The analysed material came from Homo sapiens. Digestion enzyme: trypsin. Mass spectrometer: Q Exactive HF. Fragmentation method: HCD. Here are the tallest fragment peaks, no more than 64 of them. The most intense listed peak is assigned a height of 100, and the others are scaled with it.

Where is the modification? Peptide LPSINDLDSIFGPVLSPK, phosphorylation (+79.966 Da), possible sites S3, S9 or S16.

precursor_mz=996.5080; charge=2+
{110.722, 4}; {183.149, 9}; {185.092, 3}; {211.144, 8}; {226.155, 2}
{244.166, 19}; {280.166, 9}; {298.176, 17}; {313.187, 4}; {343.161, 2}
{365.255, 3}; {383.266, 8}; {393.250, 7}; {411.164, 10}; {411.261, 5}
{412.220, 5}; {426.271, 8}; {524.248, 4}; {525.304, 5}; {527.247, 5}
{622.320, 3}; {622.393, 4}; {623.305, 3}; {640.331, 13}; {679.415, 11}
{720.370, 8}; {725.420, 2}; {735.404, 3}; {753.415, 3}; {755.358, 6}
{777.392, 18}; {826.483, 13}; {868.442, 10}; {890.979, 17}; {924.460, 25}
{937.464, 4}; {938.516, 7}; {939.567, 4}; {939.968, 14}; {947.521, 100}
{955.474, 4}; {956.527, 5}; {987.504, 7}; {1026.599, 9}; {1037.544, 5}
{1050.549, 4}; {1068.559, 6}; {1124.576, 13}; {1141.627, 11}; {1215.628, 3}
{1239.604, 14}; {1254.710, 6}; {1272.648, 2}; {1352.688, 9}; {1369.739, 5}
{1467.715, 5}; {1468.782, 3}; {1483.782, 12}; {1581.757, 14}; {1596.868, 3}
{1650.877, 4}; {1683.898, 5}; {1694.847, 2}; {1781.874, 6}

It is on S16, making the peptide LPSINDLDSIFGPVLS(ph)PK. Evidence: y3 at 411.164, y7 at 777.392 and y8 at 924.460. Fits S16. Does not fit S9. b3 at 298.176, y7 at 777.392 and y8 at 924.460 can be matched with the modification on S16, but not with it on S3.

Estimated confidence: secure, 99%
Identified fragments:
244.17 → y2 +PK
411.16 → y3 +S(ph)
524.25 → y4 +L
720.37 → y6 +PV
777.39 → y7 +G
924.46 → y8 +F
1037.54 → y9 +I
1124.58 → y10 +S
1239.60 → y11 +D
1352.69 → y12 +L
1467.72 → y13 +D
1581.76 → y14 +N
1694.85 → y15 +I
1781.87 → y16 +S
939.97 → y17^2 +P
211.14 → b2 +LP
298.18 → b3 +S
411.26 → b4 +I
525.30 → b5 +N
640.33 → b6 +D
753.42 → b7 +L
868.44 → b8 +D
955.47 → b9 +S
1068.56 → b10 +I
1215.63 → b11 +F
1272.65 → b12 +G
1468.78 → b14 +PV
226.16 → y2-H2O
313.19 → y3-H3PO4
426.27 → y4-H3PO4
622.39 → y6-H3PO4
679.42 → y7-H3PO4
826.48 → y8-H3PO4
939.57 → y9-H3PO4
1026.60 → y10-H3PO4
1141.63 → y11-H3PO4
1254.71 → y12-H3PO4
1369.74 → y13-H3PO4
1483.78 → y14-H3PO4
1596.87 → y15-H3PO4
1683.90 → y16-H3PO4
890.98 → y17-H3PO4^2
280.17 → b3-H2O
393.25 → b4-H2O
622.32 → b6-H2O
735.40 → b7-H2O
937.46 → b9-H2O
1050.55 → b10-H2O
1650.88 → b16-H3PO4
183.15 → a2
383.27 → a4
725.42 → a7
947.52 → precursor-H3PO4^2
987.50 → precursor-H2O^2
185.09 → int(PS)
343.16 → int(IND)
412.22 → int(PSIN)
527.25 → int(PSIND)